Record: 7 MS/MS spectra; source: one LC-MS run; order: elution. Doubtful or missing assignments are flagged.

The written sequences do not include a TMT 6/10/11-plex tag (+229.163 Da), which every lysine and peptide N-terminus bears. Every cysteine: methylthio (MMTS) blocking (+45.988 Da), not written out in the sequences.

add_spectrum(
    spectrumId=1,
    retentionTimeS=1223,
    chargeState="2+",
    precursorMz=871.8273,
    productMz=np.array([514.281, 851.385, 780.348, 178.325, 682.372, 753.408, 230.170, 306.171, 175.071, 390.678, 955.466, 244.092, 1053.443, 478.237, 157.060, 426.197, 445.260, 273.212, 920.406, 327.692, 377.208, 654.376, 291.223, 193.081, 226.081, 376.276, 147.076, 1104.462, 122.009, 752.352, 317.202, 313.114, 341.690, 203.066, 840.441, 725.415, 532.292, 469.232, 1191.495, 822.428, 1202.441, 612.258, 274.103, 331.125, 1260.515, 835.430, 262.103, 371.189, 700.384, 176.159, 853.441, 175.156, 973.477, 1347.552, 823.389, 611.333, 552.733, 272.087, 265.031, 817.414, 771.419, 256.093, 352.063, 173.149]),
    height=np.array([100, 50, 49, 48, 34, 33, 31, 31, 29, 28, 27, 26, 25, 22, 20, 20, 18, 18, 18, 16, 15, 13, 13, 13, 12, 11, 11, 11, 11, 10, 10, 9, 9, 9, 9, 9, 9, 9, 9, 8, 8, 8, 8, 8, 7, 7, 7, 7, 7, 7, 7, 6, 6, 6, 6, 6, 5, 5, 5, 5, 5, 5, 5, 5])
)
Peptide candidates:
1. SQS[Phospho]PAASDCSSSSSS	0.99
Elemental formula: C59[13C]4H105N17[15N]O33PS2 | Error: +1.5 ppm | Intensity explained: 54% | Backbone bonds with an ion: 8 of 14 | Order not shown by the fragments: P4-A5, S7-D8
Fragment ions:
b3-H3PO4	514.281
b6	851.385
b5	780.348
b5-H3PO4	682.372
b6-H3PO4	753.408
intact tag	230.170
y2-H2O	175.071
b8-H3PO4	955.466
b8	1053.443
b2	445.260
b7-H2O	920.406
y2	193.081
b9-H3PO4	1104.462
a5	752.352
b1	317.202
internal SD	203.066
b7-H3PO4	840.441
b10-H3PO4	1191.495
b9	1202.441
b3	612.258
internal ASD	274.103
y3-H2O	262.103
a6	823.389
b4-H3PO4	611.333
internal DC	265.031
internal ASD-H2O	256.093
internal SDC	352.063

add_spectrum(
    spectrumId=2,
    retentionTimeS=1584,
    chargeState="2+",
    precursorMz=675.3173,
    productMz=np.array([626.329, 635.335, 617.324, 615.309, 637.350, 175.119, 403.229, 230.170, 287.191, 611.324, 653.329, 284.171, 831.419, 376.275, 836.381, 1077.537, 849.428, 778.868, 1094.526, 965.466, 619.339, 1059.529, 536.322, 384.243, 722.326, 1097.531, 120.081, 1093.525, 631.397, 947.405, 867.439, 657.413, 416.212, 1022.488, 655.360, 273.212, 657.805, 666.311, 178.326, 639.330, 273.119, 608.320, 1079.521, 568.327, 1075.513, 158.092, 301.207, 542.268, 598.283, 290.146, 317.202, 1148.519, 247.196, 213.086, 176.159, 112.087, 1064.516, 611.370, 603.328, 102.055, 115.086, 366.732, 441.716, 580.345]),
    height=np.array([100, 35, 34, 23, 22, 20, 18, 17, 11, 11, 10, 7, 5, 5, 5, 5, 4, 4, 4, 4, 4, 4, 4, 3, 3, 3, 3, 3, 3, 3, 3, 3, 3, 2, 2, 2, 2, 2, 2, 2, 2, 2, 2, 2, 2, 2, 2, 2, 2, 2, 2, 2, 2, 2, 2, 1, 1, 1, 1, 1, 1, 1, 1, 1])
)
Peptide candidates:
1. GPPSS[Phospho]PDLDR	0.98
Elemental formula: C51[13C]4H90N14[15N]O22P | Error: -2.0 ppm | Intensity explained: 55% | Backbone bonds with an ion: 7 of 9 | Order not shown by the fragments: P3-S4, P6-D7
Fragment ions:
prec-H3PO4++	626.329
y5	615.309
b5-H3PO4	637.350
y1	175.119
y3	403.229
intact tag	230.170
b1	287.191
b9-H3PO4	1077.537
b7-H3PO4	849.428
y9-H3PO4	965.466
b2	384.243
b7	947.405
prec-H2O++	666.311
y2-NH3	273.119
b4	568.327
y1-NH3	158.092
y5-NH3	598.283
y2	290.146
internal PD	213.086
immonium R-NH3	112.087

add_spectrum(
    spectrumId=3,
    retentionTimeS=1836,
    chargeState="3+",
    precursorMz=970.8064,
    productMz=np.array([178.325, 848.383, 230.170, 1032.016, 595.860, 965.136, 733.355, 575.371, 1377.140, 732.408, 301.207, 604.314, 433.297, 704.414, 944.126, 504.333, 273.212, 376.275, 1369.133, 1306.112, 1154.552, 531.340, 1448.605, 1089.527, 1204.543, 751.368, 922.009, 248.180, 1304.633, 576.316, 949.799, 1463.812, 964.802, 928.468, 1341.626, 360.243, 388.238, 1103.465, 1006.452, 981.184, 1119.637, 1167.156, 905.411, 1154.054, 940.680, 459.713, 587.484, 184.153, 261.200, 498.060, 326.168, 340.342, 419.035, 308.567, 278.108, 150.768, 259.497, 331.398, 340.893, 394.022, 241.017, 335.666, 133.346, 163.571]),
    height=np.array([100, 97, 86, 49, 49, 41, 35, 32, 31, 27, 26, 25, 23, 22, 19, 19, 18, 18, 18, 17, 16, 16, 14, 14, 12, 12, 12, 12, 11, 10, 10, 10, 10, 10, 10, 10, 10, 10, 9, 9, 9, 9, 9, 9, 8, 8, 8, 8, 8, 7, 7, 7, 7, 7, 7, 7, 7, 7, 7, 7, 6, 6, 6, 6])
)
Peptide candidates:
1. ASSEEDGTN[Ammonia-loss]GASEASDEKEAAGK	0.75
2. other	0.25
Fragment ions:
b6	848.383
intact tag	230.170
y17++	1032.016
y7++	595.860
prec-NH3+++	965.136
b5	733.355
y4	575.371
y10++	732.408
b1	301.207
b4	604.314
y2	433.297
y5	704.414
y3	504.333
a1	273.212
y1	376.275
y19++ isotope	1154.552
y6++	531.340
y18++	1089.527
a4	576.316
y10	1463.812
prec-H2O+++	964.802
a2	360.243
b2	388.238
b9	1103.465
b8	1006.452
b7	905.411
y19++	1154.054

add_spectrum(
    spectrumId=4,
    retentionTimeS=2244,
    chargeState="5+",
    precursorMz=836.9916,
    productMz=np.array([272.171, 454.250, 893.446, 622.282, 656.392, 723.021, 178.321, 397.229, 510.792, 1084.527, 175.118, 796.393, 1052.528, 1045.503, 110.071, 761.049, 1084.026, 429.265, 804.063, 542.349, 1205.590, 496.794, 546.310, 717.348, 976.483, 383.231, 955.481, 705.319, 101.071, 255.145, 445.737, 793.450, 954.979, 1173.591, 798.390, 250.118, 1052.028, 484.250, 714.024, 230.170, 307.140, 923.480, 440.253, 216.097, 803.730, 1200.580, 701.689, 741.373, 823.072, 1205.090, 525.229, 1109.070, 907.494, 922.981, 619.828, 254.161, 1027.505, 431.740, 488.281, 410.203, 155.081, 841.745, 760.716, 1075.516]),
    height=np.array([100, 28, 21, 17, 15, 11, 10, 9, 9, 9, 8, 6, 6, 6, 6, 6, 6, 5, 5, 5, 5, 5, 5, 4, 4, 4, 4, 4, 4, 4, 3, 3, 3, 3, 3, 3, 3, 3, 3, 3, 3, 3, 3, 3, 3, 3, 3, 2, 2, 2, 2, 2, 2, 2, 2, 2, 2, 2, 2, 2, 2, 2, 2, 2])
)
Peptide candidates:
1. AQINHNIAM[Oxidation]QN[Deamidated]GRVDGSNLEGGSQQGPS[Phospho]TPPNTPDPR	0.85
2. other	0.15
Elemental formula: C165[13C]4H272N54[15N]O65PS | Error: -0.4 ppm | Intensity explained: 79% | Backbone bonds with an ion: 19 of 36 | Order not shown by the fragments: A1-Q2, Q10-N11, G12-D15, G16-N18, S23-T29, P31-T33, P34-D35
Fragment ions:
y2	272.171
b6++	454.250
y8	893.446
internal PPNTPD	622.282
b4	656.392
b18+++	723.021
b5++	397.229
b7++	510.792
b18++ isotope	1084.527
y1	175.118
y7	796.393
immonium H	110.071
b18++	1084.026
b2	429.265
b20+++ isotope	804.063
b3	542.349
b20++ isotope	1205.590
b8++	546.310
y9-H2O	976.483
b15++ isotope	955.481
immonium Q	101.071
y2-NH3	255.145
b6-NH3++	445.737
b5	793.450
b15++	954.979
y4	484.250
intact tag	230.170
internal SQ	216.097
b20+++	803.730
b11++	741.373
b20++	1205.090
internal PNTPD	525.229
b6	907.494
b9++	619.828
y2-H2O	254.161
internal TPPN	410.203
internal GP	155.081
b22+++	841.745
b19+++	760.716
b18-NH3++	1075.516

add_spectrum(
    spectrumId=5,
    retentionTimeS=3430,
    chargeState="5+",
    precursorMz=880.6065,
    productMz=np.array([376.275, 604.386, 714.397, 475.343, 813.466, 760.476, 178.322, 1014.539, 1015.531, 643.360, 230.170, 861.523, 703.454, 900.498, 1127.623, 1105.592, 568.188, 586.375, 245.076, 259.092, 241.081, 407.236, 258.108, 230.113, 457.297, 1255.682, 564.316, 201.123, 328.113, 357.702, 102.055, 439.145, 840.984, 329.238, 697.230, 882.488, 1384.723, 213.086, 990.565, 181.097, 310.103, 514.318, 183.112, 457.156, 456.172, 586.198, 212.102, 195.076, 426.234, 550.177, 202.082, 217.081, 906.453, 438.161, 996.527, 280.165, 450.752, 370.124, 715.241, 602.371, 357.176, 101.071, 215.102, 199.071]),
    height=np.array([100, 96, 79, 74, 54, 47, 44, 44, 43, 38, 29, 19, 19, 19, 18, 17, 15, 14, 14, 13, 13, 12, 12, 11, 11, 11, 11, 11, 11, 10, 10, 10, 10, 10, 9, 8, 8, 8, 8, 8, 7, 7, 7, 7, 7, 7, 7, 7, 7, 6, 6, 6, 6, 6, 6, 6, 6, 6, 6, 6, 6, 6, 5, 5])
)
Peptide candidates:
1. VQGEAVSNIQENTQT[Phospho]PTVQEESEEEEVDETGVEVK	0.45
2. VQGEAVSNIQENTQTPTVQEES[Phospho]EEEEVDETGVEVK	0.15
3. VQGEAVSNIQENT[Phospho]QTPTVQEESEEEEVDETGVEVK	0.15
4. VQGEAVSNIQENTQTPT[Phospho]VQEESEEEEVDETGVEVK	0.10
The peaks do not settle the modification site.
Fragment ions (best match):
y1	376.275
y3	604.386
b5	714.397
y2	475.343
b6	813.466
y5	760.476
b8	1014.539
b4	643.360
intact tag	230.170
y6	861.523
y4	703.454
b7	900.498
b9	1127.623
y8	1105.592
y3-H2O	586.375
internal DE	245.076
internal EE	259.092
internal EE-H2O	241.081
internal QE	258.108
internal TQ	230.113
b2	457.297
b10	1255.682
internal TV	201.123
immonium E	102.055
b1	329.238
b7-H2O	882.488
b11	1384.723
y7	990.565
b3	514.318
internal TV-H2O	183.112
internal TQ-H2O	212.102
internal PTVQ	426.234
internal SN	202.082
internal ES	217.081
b8-H2O	996.527
internal VQE	357.176
immonium Q	101.071
internal VD	215.102
internal ES-H2O	199.071

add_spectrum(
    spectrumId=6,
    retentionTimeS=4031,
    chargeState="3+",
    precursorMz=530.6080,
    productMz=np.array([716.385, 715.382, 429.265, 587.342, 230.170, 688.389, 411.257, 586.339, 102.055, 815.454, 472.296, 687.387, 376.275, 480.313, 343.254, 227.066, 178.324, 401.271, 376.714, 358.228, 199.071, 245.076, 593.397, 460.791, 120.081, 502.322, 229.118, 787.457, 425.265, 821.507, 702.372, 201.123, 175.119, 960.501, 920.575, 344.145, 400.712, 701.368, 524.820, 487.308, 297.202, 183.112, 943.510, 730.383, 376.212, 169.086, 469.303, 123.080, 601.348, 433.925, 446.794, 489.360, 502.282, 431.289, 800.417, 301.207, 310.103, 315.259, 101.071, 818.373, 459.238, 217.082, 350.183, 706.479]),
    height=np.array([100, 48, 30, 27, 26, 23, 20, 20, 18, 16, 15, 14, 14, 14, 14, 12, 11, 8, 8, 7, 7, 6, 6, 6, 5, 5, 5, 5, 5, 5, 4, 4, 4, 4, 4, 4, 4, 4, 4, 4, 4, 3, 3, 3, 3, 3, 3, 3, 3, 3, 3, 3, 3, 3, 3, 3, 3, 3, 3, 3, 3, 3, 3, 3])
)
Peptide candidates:
1. LHIIDVQLS[Phospho]DAG	0.70
2. other	0.30
Fragment ions:
intact tag	230.170
b5++	411.257
b2	480.313
b1	343.254
b3	593.397
b6++	460.791
b5	821.507
b6	920.575
b7++	524.820
b3++	297.202
a1	315.259
immonium Q	101.071
b4	706.479

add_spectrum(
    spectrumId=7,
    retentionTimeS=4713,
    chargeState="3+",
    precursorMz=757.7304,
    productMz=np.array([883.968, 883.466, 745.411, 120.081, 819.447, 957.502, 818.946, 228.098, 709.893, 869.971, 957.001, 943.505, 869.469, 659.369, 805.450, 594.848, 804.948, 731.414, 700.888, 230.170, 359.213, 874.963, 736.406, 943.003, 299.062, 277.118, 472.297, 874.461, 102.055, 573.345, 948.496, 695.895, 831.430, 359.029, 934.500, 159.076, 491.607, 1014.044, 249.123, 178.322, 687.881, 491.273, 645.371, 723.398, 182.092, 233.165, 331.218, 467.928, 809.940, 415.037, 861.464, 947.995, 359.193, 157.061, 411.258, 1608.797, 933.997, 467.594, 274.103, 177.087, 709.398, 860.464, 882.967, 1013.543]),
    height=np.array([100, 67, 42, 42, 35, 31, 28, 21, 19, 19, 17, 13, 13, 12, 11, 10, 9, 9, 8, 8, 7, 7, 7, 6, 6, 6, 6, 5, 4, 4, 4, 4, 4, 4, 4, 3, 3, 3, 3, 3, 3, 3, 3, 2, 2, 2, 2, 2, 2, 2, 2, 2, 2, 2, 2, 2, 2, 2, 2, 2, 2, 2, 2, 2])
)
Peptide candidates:
1. ELTEEKETAFEFLS[Dehydrated]SA	0.70
2. ELTEEKETAFEFLSS[Dehydrated]A	0.15
3. other	0.15
The peaks do not settle the modification site.
Fragment ions (best match):
b11++ isotope	883.968
b11++	883.466
b9++	745.411
immonium F	120.081
b10++ isotope	819.447
b12++ isotope	957.502
b10++	818.946
y3-H2O	228.098
b8++	709.893
b12++	957.001
b7++	659.369
b6++	594.848
b8-H2O++	700.888
intact tag	230.170
b1	359.213
b11-H2O++ isotope	874.963
b9-H2O++	736.406
internal FE	277.118
b2	472.297
b11-H2O++	874.461
immonium E	102.055
b3	573.345
b12-NH3++	948.496
b5	831.430
y2-H2O	159.076
b13++ isotope	1014.044
internal FE-CO	249.123
a1	331.218
b10-H2O++	809.940
b12-H2O++	947.995
y4	359.193
internal S[Dehydrated]S	157.061
y2	177.087
b13++	1013.543

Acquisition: Organism: Mus musculus. Sample details: strain: C57BL/6J; material: quadriceps muscle; extract: TiO2 phosphopeptide enrichment (acetyl-lysine flow-through); sex: female; mixed groups: young, aged, aged + Corylin, pooled reference. enzyme=trypsin. The data come from Orbitrap Fusion Lumos.